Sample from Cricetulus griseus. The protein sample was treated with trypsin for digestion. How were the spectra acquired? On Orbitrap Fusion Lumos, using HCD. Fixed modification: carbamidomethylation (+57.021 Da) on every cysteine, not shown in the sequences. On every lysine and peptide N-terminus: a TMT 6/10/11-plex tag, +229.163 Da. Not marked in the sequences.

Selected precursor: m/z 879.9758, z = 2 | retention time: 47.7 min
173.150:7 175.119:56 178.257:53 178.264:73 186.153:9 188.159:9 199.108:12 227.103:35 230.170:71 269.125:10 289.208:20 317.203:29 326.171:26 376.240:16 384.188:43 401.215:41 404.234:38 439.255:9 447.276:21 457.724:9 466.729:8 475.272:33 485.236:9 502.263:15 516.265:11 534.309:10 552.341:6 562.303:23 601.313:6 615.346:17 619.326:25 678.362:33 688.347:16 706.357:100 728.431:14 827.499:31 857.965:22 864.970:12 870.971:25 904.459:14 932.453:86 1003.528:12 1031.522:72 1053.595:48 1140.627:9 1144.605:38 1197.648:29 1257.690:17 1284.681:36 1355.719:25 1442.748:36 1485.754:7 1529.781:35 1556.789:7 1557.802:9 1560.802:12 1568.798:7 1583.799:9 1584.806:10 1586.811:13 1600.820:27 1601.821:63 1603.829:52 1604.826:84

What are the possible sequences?
SSASGSPEVILTPER - 99%

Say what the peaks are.
y1+	175.119
int(TP)	199.108
int(PE)	227.103
whole tag	230.170
a1+	289.208
b1+	317.203
int(PEV)	326.171
a2+	376.240
y3-NH3+	384.188
y3+	401.215
b2+	404.234
int(PEVI)	439.255
a3+	447.276
b3+	475.272
y4-NH3+	485.236
y4+	502.263
a4+	534.309
int(PEVIL)	552.341
b4+	562.303
b5-H2O+	601.313
y5+	615.346
b5+	619.326
y13++	678.362
b6-H2O+	688.347
b6+	706.357
y6+	728.431
y7+	827.499
parent-H2O++	870.971
a8+	904.459
b8+	932.453
a9+	1003.528
b9+	1031.522
y9+	1053.595
y10+	1140.627
b10+	1144.605
y11+	1197.648
b11+	1257.690
y12+	1284.681
y13+	1355.719
y14+	1442.748